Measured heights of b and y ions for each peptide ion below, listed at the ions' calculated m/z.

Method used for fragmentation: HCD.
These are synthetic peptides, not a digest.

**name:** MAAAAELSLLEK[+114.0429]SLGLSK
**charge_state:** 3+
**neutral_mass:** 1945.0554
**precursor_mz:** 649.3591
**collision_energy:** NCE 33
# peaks
- 1088.631, Intensität 100 y9
- 203.085, Intensität 92 b2
- 975.547, Intensität 91 y8
- 1288.747, Intensität 75 y11
- 274.122, Intensität 62 b3
- 604.366, Intensität 61 y6
- 404.250, Intensität 53 y4
- 846.504, Intensität 52 y7
- 234.145, Intensität 50 y2
- 1201.715, Intensität 36 y10
- 872.496, Intensität 26 y16 2+
- 801.459, Intensität 24 y14 2+
- 836.978, Intensität 20 y15 2+
- 147.113, Intensität 19 y1
- 517.334, Intensität 18 y5
- 1401.831, Intensität 18 y12
- 544.819, Intensität 16 y9 2+
- 701.419, Intensität 16 y12 2+
- 345.159, Intensität 14 b4
- 347.229, Intensität 13 y3
- 908.015, Intensität 13 y17 2+
- 644.877, Intensität 12 y11 2+
- 765.940, Intensität 9 y13 2+
- 601.361, Intensität 8 y10 2+
- 745.355, Intensität 7 b8
- 488.277, Intensität 6 y8 2+
- 545.239, Intensität 6 b6
- 416.196, Intensität 5 b5
- 1530.874, Intensität 5 y13
- 658.323, Intensität 4 b7
END

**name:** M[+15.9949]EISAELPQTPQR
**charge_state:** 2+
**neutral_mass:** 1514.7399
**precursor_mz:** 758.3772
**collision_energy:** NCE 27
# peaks
- 726.389, Intensität 100 y6
- 390.169, Intensität 62 b3
- 1126.585, Intensität 45 y10
- 277.085, Intensität 35 b2
- 839.473, Intensität 22 y7
- 400.230, Intensität 20 y3
- 968.516, Intensität 19 y8
- 677.281, Intensität 16 b6
- 1039.553, Intensität 14 y9
- 1239.669, Intensität 11 y11
- 790.365, Intensität 10 b7
- 477.201, Intensität 8 b4
- 501.278, Intensität 6 y4
- 548.238, Intensität 4 b5
- 175.119, Intensität 2 y1
- 629.337, Intensität 2 y5
- 1116.524, Intensität 1 b10
END

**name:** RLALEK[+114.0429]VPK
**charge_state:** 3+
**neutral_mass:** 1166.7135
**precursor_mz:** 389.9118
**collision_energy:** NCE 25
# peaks
- 244.166, Intensität 100 y2
- 341.230, Intensität 79 b3
- 454.314, Intensität 69 b4
- 585.372, Intensität 36 y4
- 583.356, Intensität 31 b5
- 343.234, Intensität 28 y3
- 714.414, Intensität 20 y5
- 147.113, Intensität 14 y1
- 413.251, Intensität 13 b6 2+
- 825.494, Intensität 9 b6
- 270.192, Intensität 7 b2
- 293.190, Intensität 5 y4 2+
- 462.785, Intensität 5 b7 2+
- 414.253, Intensität 3 y6 2+
- 292.182, Intensität 2 b5 2+
- 357.711, Intensität 2 y5 2+
- 511.311, Intensität 2 b8 2+
- 827.499, Intensität 2 y6
- 924.562, Intensität 1 b7
END

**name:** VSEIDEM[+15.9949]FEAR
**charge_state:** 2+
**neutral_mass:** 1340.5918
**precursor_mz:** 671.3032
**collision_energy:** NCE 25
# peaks
- 913.372, Intensität 100 y7
- 1026.456, Intensität 47 y8
- 316.150, Intensität 34 b3
- 798.345, Intensität 25 y6
- 1155.499, Intensität 25 y9
- 621.769, Intensität 21 y10 2+
- 187.108, Intensität 20 b2
- 669.302, Intensität 19 y5
- 1242.531, Intensität 19 y10
- 522.267, Intensität 17 y4
- 246.156, Intensität 16 y2
- 513.732, Intensität 15 y8 2+
- 578.253, Intensität 12 y9 2+
- 375.199, Intensität 11 y3
- 429.234, Intensität 11 b4
- 175.119, Intensität 7 y1
- 544.261, Intensität 6 b5
- 457.190, Intensität 4 y7 2+
- 673.304, Intensität 2 b6
- 820.339, Intensität 2 b7
- 1096.450, Intensität 2 b9
- 399.676, Intensität 1 y6 2+
- 967.408, Intensität 1 b8
END

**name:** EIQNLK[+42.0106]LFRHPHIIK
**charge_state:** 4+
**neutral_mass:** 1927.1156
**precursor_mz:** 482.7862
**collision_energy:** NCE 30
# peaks
- 519.984, Intensität 100 y12 3+
- 665.909, Intensität 97 y10 2+
- 147.113, Intensität 71 y1
- 580.856, Intensität 68 y9 2+
- 304.200, Intensität 62 y5 2+
- 481.970, Intensität 60 y11 3+
- 444.275, Intensität 46 y10 3+
- 722.451, Intensität 41 y11 2+
- 524.314, Intensität 37 y8 2+
- 607.393, Intensität 36 y5
- 260.197, Intensität 29 y2
- 562.670, Intensität 22 y13 3+
- 243.134, Intensität 20 b2
- 779.472, Intensität 19 y12 2+
- 373.281, Intensität 16 y3
- 450.780, Intensität 11 y7 2+
- 387.573, Intensität 10 y9 3+
- 510.340, Intensität 10 y4
- 349.879, Intensität 6 y8 3+
- 744.452, Intensität 5 y6
- 843.502, Intensität 2 y13 2+
- 255.674, Intensität 1 y4 2+
END

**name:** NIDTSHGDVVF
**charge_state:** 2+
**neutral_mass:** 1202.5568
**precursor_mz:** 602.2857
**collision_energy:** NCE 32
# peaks
- 939.417, Intensität 100 b9
- 166.086, Intensität 97 y1
- 840.348, Intensität 86 b8
- 1038.485, Intensität 26 b10
- 976.437, Intensität 22 y9
- 265.155, Intensität 19 y2
- 228.134, Intensität 18 b2
- 668.300, Intensität 8 b6
- 673.330, Intensität 5 y6
- 861.410, Intensität 5 y8
- 420.678, Intensität 4 b8 2+
- 343.161, Intensität 3 b3
- 725.321, Intensität 3 b7
END

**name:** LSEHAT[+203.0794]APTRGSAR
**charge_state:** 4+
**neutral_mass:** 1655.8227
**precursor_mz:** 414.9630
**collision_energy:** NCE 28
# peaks
- 408.228, Intensität 100 y8 2+
- 372.709, Intensität 85 y7 2+
- 201.123, Intensität 50 b2
- 467.225, Intensität 43 b4
- 175.119, Intensität 40 y1
- 538.262, Intensität 31 b5
- 390.210, Intensität 28 y4
- 442.221, Intensität 21 b11 3+
- 443.229, Intensität 18 y11 3+
- 595.810, Intensität 18 y10 2+
- 662.828, Intensität 15 b11 2+
- 515.253, Intensität 14 y13 3+
- 664.339, Intensität 7 y11 2+
- 744.411, Intensität 4 y7
END